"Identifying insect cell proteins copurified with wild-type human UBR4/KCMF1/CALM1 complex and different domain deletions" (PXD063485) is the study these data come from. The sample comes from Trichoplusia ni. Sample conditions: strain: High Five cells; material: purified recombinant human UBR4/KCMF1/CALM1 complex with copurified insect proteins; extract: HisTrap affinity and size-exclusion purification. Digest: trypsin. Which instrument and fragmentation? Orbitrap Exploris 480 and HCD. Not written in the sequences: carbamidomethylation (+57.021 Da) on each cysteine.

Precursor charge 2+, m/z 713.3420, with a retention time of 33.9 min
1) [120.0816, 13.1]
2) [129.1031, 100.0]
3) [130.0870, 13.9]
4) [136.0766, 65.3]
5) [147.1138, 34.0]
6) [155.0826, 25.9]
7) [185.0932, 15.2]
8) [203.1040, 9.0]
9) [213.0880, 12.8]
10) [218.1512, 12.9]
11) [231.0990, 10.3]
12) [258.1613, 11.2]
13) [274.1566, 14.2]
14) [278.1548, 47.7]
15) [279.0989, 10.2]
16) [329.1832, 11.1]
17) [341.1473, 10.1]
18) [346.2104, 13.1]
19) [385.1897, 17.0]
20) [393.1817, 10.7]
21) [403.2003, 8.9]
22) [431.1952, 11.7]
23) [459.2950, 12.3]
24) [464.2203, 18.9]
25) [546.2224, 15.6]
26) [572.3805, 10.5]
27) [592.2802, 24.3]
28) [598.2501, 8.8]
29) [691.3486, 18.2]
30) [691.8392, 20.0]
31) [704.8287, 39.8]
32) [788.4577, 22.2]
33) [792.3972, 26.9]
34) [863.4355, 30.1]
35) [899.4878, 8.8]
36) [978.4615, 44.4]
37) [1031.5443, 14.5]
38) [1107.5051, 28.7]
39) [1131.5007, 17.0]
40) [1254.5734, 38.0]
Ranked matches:
#1 (+43.01)-KFEDATVQADMK (high)
Mods: carbamylation on the N-terminus
Calculated monoisotopic mass: 1424.6606 Da
Intensity explained: 62%
Bond coverage: 11 of 11
Measured neutral mass: 1424.669 Da
Fragment assignments:
- y1, 147.1138
- y2, 278.1548
- y3, 393.1817
- y4, 464.2203
- y5, 592.2802
- y6, 691.3486
- y7, 792.3972
- y8, 863.4355
- y9, 978.4615
- y10, 1107.5051
- y11, 1254.5734
- y1-H2O, 129.1031
- y1-NH3, 130.0870
- b3-NH3, 431.1952
- b4-NH3, 546.2224
- b10-NH3, 1131.5007
- precursor-NH3^2+, 704.8287
- int. TVQ, 329.1832
- imm F, 120.0816